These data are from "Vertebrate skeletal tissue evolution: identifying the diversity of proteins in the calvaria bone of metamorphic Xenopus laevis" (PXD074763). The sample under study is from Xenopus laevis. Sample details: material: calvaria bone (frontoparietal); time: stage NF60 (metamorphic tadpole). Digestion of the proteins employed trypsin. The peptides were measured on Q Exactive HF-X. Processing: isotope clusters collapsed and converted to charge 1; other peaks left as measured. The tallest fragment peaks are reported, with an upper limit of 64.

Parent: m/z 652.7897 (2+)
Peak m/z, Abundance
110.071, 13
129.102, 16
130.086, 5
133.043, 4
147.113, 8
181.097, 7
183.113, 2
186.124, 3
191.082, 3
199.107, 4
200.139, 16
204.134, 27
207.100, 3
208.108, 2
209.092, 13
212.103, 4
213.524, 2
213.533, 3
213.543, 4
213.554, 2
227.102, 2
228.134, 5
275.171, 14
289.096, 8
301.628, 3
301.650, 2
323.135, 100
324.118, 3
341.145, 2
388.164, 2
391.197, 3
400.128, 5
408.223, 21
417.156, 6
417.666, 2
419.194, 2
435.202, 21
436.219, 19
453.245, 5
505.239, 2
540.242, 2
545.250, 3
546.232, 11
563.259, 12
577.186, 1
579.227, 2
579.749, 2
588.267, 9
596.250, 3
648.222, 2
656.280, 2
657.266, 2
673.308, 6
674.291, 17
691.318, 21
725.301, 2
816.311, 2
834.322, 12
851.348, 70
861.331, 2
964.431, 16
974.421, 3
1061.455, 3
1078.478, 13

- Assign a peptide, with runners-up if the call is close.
  EPNLC(cam)QQC(cam)AGK (0.99)

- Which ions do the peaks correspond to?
  y1-H2O at 129.102, y1-NH3 at 130.086, C(cam) immonium at 133.043, y1 at 147.113, y2-H2O at 186.124, a2 at 199.107, NL-CO internal at 200.139, y2 at 204.134, b2-H2O at 209.092, PN internal at 212.103, b2 at 227.102, NL internal at 228.134, y3 at 275.171, C(cam)Q internal at 289.096, b3-H2O at 323.135, b3-NH3 at 324.118, b3 at 341.145, NLC(cam) internal at 388.164, C(cam)QQ internal at 417.156, y7-NH3^2+ at 417.666, y4 at 435.202, b4-H2O at 436.219, y5-NH3 at 546.232, y5 at 563.259, C(cam)QQC(cam) internal at 577.186, y10-NH3^2+ at 579.749, y10^2+ at 588.267, b5-H2O at 596.250, y6-NH3 at 674.291, y6 at 691.318, y7-NH3 at 834.322, y7 at 851.348, y8 at 964.431, y9-NH3 at 1061.455, y9 at 1078.478

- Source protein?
  Serotransferrin-B (tf-b, Q6PGT3), residues 185 to 195; the same sequence is also encoded elsewhere (other genes: 1).